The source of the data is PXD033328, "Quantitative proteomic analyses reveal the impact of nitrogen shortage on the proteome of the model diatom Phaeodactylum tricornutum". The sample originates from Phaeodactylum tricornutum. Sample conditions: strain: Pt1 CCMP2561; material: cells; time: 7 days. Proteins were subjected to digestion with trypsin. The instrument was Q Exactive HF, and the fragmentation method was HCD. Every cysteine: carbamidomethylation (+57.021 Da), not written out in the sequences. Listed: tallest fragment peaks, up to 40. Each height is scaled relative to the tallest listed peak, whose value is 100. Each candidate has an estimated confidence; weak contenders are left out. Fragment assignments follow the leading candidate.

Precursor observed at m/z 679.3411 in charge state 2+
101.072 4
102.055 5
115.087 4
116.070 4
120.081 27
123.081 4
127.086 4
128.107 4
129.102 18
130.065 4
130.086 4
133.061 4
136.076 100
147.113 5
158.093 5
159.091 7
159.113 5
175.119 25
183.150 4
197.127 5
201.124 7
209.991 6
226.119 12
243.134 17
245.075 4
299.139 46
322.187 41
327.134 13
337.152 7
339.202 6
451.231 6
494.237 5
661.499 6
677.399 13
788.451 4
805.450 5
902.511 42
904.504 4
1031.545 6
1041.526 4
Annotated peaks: 175.119 y1 +R, 322.187 y2 +F, 451.231 y3 +E, 677.399 y5 +LL, 339.202 y5++, 805.450 y6 +Q, 902.511 y7 +P, 1031.545 y8 +E, 327.134 b2 +YY, 158.093 y1-NH3, 299.139 a2, 226.119 internal PQ, 243.134 internal LE, 101.072 Imm-Q, 102.055 Imm-E, 120.081 Imm-F, 136.076 Imm-Y
Shortlist:
1. YYEPQLLEFR: near certain, 99%
Mods: none | Elemental formula: C65H92N14O18 | Error: -2.8 ppm | Intensity explained: 76% | Bond coverage: 7 of 9 | Protein match: Uncharacterized protein (PTTT1_LOCUS34, A0A8J9RYH5) | Location: 110-119 | Observed mass: 1356.668 Da | Order taken from the database: none